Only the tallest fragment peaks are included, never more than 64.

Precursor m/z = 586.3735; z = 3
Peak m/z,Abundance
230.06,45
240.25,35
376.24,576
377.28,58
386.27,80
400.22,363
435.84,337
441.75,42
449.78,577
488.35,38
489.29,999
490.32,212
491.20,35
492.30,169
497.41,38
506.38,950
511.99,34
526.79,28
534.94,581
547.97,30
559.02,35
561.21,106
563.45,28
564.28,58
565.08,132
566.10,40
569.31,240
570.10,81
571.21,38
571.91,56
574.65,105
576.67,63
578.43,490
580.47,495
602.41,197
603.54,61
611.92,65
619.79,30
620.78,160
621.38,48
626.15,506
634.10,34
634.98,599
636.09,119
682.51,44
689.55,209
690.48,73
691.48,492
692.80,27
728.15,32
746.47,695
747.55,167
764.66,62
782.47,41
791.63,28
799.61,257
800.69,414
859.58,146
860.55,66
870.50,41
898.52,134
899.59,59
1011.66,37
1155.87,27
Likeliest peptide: (+229.16)-RTSPQVLGSILK(+229.16), probability 0.99
Explained intensity: 73% | Neutral mass: 1756.099 Da | Residues whose order the peaks leave open: T2-Q5
Peak assignments:
y1	376.24
y1 M+1	377.28
b1	386.27
b5(2+)	400.22
b6(2+)	449.78
y2	489.29
y2 M+1	490.32
b7(2+)	506.38
b8(2+)	534.94
b9-H2O(2+)	569.31
b9(2+)	578.43
parent-H2O(3+)	580.47
y3	602.41
y3 M+1	603.54
b10(2+)	634.98
y4	689.55
y4 M+1	690.48
b11(2+)	691.48
y5	746.47
y5 M+1	747.55
b5-NH3	782.47
b5	799.61
y6	859.58
y6 M+1	860.55
b6	898.52
b6 M+1	899.59
b7	1011.66

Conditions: The sample was taken from Homo sapiens. The sample: material: cell line lysate. Peptides were generated by digestion with trypsin. Fragmentation was carried out by CID, with Orbitrap Fusion as the instrument. MS2 resolution: low (0.5 m/z tolerance).